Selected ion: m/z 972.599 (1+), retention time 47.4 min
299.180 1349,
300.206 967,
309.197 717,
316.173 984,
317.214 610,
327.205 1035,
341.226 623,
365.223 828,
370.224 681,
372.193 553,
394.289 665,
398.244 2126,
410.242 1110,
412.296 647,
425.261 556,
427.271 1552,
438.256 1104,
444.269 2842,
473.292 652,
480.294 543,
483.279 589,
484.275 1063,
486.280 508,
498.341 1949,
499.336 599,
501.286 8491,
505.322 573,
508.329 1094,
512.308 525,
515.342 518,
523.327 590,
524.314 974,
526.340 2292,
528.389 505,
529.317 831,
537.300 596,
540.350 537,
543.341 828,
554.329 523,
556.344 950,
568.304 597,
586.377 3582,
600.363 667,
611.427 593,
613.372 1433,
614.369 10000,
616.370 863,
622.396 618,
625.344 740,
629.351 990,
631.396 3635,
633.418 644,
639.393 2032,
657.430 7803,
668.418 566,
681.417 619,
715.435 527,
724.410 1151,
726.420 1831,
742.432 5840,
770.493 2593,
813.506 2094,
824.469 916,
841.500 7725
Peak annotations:
y6: 657.430
b3: 316.173
b4: 444.269
b5: 501.286
b6: 614.369
b7: 742.432
b8: 841.500
y5-NH3: 512.308
b5-H2O: 483.279
b7-H2O: 724.410
b8-NH3: 824.469
a5: 473.292
a6: 586.377
a8: 813.506
GLQV internal: 398.244
IKGL internal: 412.296
KGLQ internal: 427.271
Suggested sequence: AMIKGLQVL [0.99]
Calculated mass: 971.5838 Da
Matched intensity: 56%
Bond coverage: 6 of 8
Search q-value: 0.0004
Residues whose order the peaks leave open: A1-I3

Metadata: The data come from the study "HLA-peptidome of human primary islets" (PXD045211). Biological source: Homo sapiens. Experimental condition: material: pancreatic islets; clinical group: non-diabetic donor; treatment: none (untreated); extract: HLA class I-bound peptides (W6/32 immunoprecipitation). Note that the peptides were measured with no protease digestion. Source instrument: timsTOF SCP.